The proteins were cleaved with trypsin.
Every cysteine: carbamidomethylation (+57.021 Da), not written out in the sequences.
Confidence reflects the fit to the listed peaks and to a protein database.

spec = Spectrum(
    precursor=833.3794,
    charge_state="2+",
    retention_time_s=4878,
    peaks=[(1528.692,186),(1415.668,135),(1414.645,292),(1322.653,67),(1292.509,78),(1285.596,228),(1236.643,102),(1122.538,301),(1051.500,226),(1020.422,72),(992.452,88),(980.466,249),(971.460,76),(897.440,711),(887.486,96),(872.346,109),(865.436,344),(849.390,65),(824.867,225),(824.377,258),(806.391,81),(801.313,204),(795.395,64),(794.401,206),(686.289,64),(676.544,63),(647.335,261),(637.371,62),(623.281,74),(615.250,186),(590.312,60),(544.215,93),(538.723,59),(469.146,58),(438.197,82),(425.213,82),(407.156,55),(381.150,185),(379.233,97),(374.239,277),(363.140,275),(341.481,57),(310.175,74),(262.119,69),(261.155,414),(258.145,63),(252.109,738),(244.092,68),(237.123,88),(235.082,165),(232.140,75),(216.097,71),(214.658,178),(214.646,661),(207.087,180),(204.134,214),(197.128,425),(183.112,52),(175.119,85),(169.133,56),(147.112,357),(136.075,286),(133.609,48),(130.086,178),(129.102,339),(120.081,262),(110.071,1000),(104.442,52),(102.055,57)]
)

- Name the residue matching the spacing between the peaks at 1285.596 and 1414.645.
  Gap 129.049: glutamate (E), residue mass 129.043.

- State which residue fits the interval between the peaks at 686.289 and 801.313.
  Gap of 115.024 observed, consistent with residue mass 115.027 for aspartate (D).

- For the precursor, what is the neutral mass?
  1664.744 Da, where the mass equals 2 times (m/z − 1.00728).

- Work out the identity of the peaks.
  147.112 [y(1)], 204.134 [y(2)], 261.155 [y(3)], 374.239 [y(4)], 865.436 [y(9)], 980.466 [y(10)], 1051.500 [y(11)], 1122.538 [y(12)], 1285.596 [y(13)], 1414.645 [y(14)], 1528.692 [y(15)], 252.109 [b(2)], 381.150 [b(3)], 544.215 [b(4)], 615.250 [b(5)], 686.289 [b(6)], 801.313 [b(7)], 1292.509 [b(12)], 129.102 [y(1)-H2O], 130.086 [y(1)-NH3], 235.082 [b(2)-NH3], 363.140 [b(3)-H2O], 824.377 [precursor-H2O++], 824.867 [precursor-NH3++], 216.097 [int GSA], 244.092 [int NE], 407.156 [int NEY], 102.055 [E immonium], 110.071 [H immonium], 120.081 [F immonium], 136.075 [Y immonium]

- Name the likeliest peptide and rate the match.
  HNEYAADEFGSALGGK
Confidence: 99%

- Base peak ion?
  The peak at m/z 110.071 comes from H immonium, that is, the immonium ion of histidine.